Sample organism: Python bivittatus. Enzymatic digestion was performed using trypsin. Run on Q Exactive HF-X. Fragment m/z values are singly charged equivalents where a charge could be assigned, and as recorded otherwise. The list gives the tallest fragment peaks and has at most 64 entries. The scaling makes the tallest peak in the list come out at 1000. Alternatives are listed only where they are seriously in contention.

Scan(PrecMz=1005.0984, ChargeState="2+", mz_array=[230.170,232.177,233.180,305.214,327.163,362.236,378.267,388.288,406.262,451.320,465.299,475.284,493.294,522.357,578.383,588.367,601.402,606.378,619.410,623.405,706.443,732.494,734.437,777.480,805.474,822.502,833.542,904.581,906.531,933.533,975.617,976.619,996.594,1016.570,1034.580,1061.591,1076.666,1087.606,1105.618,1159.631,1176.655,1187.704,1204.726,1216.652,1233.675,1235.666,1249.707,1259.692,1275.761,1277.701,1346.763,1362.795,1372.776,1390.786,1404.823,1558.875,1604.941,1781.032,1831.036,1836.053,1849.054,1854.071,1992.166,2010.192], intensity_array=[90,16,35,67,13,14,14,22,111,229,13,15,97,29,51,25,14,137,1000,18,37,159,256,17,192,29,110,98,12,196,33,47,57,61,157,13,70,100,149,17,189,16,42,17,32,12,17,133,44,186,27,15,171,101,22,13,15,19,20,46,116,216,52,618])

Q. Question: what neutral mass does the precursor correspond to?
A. In daltons, 2008.182, from (m/z − 1.00728) × 2.

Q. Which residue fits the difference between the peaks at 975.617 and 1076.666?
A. Spacing 101.049 -> threonine (T), residue mass 101.048.

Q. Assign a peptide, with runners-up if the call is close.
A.
1) [+304.2071]-TSLQAQTAATLPAK[+304.2071] (very strong)

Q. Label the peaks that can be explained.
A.
- intact tag, 305.21
- a1, 378.27
- b1, 406.26
- y1, 451.32
- a2, 465.30
- b2-H2O, 475.28
- b2, 493.29
- y2, 522.36
- a3, 578.38
- b3-H2O, 588.37
- y3-H2O, 601.40
- b3, 606.38
- y3, 619.41
- a4, 706.44
- y4, 732.49
- b4, 734.44
- a5, 777.48
- b5, 805.47
- y5, 833.54
- y6, 904.58
- b6, 933.53
- y7, 975.62
- parent-NH3 2+, 996.59
- b7-H2O, 1016.57
- b7, 1034.58
- y8, 1076.67
- b8-H2O, 1087.61
- b8, 1105.62
- b9-NH3, 1159.63
- b9, 1176.66
- y9-NH3, 1187.70
- y9, 1204.73
- a10, 1249.71
- b10-H2O, 1259.69
- y10, 1275.76
- b10, 1277.70
- a11, 1362.80
- b11-H2O, 1372.78
- b11, 1390.79
- b13, 1558.88

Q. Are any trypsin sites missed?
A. Missed sites: 0.

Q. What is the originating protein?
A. Spectrin beta chain, non-erythrocytic 1-like (LOC103061397, A0A9F2R9Q0), residues 38 to 51.